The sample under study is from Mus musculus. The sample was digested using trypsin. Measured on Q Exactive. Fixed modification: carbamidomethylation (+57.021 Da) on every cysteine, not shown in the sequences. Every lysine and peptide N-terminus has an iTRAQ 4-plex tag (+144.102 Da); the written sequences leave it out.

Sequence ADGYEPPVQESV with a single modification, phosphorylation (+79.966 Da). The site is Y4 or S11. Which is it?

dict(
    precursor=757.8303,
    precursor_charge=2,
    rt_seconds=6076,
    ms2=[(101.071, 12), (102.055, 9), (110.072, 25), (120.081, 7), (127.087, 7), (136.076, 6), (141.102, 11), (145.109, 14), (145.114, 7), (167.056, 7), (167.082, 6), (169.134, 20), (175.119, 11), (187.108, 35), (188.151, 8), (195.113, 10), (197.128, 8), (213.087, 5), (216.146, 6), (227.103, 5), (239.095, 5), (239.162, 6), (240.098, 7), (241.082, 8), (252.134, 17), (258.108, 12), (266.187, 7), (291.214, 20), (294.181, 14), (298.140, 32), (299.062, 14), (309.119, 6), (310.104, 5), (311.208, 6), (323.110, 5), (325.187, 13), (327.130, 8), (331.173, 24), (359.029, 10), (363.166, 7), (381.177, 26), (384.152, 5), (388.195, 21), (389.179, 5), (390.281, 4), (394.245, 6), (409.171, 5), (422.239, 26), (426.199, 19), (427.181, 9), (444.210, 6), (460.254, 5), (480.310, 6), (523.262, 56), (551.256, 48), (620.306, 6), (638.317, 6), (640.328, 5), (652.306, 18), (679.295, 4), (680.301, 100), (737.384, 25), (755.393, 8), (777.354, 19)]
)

S11, not Y4, is consistent with b4 at 551.256, b5 at 680.301 and b6 at 777.354. The peptide is ADGYEPPVQES(+79.97)V; the site is S11.

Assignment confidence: 0.99
Interpreted peaks: b1 (216.146); b2 (331.173); b3 (388.195); b4 (551.256); b5 (680.301); b6 (777.354); y2-H3PO4 (187.108); y4-H3PO4 (444.210); y6-H3PO4 (640.328); y7-H3PO4 (737.384); a1 (188.151); a4 (523.262); a5 (652.306); internal PPV (294.181); internal PVQ (325.187); internal PPVQ (422.239); Q immonium (101.071); E immonium (102.055); Y immonium (136.076); intact tag (145.109)